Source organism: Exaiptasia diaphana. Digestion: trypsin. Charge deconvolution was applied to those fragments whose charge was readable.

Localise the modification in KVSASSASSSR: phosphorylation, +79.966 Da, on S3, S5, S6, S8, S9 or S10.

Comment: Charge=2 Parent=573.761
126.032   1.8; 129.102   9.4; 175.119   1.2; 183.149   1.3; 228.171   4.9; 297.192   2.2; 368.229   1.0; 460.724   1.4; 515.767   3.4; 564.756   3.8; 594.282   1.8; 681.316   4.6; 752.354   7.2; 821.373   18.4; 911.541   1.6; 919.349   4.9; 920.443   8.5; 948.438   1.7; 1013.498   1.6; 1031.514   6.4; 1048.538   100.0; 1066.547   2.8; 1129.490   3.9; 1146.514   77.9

Looking at y7 at 681.316 and y8 at 752.354, the match is with S3, not with S5. Fits S3, not S6: y6 at 594.282, y7 at 681.316 and y8 at 752.354. There is a fit between y6 at 594.282, y7 at 681.316 and y8 at 752.354 and S3, and none between y6 at 594.282, y7 at 681.316 and y8 at 752.354 and S8. The peptide is KVS[Phospho]ASSASSSR; the site is S3.

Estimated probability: 99%
Interpreted peaks: y1 at 175.119, b2 at 228.171, b3-H3PO4 at 297.192, b4-H3PO4 at 368.229, y10-H3PO4^2 at 460.724, p-H2O^2 at 564.756, y6 at 594.282, y7 at 681.316, y8 at 752.354, y9-H3PO4 at 821.373, y9 at 919.349, y10-H3PO4 at 920.443, p at 1146.514